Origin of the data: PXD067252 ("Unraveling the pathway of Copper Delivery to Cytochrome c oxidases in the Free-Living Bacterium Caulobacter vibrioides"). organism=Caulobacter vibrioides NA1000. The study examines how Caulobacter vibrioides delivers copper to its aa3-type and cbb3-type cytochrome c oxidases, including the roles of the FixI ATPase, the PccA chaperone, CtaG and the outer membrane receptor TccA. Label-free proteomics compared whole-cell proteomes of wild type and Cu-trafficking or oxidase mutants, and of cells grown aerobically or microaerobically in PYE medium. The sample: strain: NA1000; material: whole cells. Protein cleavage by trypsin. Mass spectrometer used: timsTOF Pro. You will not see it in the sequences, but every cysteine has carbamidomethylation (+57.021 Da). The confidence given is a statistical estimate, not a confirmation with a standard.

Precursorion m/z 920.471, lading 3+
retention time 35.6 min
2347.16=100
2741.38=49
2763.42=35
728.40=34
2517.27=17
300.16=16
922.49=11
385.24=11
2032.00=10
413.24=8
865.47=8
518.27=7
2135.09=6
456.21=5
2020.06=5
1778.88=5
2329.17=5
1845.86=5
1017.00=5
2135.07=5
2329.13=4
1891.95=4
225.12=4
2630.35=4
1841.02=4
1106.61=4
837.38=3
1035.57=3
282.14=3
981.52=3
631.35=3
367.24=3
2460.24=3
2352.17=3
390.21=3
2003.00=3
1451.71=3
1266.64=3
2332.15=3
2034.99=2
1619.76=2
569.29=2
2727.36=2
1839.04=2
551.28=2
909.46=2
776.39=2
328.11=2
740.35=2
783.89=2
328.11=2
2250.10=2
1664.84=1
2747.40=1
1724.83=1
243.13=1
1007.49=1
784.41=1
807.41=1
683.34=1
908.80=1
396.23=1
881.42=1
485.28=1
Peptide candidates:
  ELGIPDDKLNVNGGACALGHPIGASGAR (confident)
Intensity explained: 68%
Bond coverage: 20 of 27
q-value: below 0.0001
Source protein: Acetyl-CoA acetyltransferase (CCNA_00938, A0A0H3C4Z7)
Taxon: Caulobacter vibrioides
Neutral mass: 2758.391 Da
Order taken from the database: V11-N12, G13-A15, G23-A24, S25-R28
Annotation: y4 at 390.21, y6 at 518.27, y7 at 631.35, y8 at 728.40, y9 at 865.47, y10 at 922.49, y11 at 1035.57, y12 at 1106.61, y13 at 1266.64, y16 at 1451.71, y18 at 1664.84, y19 at 1778.88, y20 at 1891.95, y21 at 2020.06, y22 at 2135.07, y23 at 2250.10, y24 at 2347.16, y25 at 2460.24, y26 at 2517.27, y27 at 2630.35, b2 at 243.13, b3 at 300.16, b4 at 413.24, b7 at 740.35, b9 at 981.52, b17 at 1724.83, b20 at 2032.00, y19-NH3(2+) at 881.42, y21-NH3 at 2003.00, y24-H2O at 2329.17, b2-H2O at 225.12, b3-H2O at 282.14, b20-H2O(2+) at 1007.49, b24-H2O at 2352.17, a4 at 385.24, PDD internal at 328.11, PDDK internal at 456.21, PDDKL internal at 569.29, PDDKLN internal at 683.34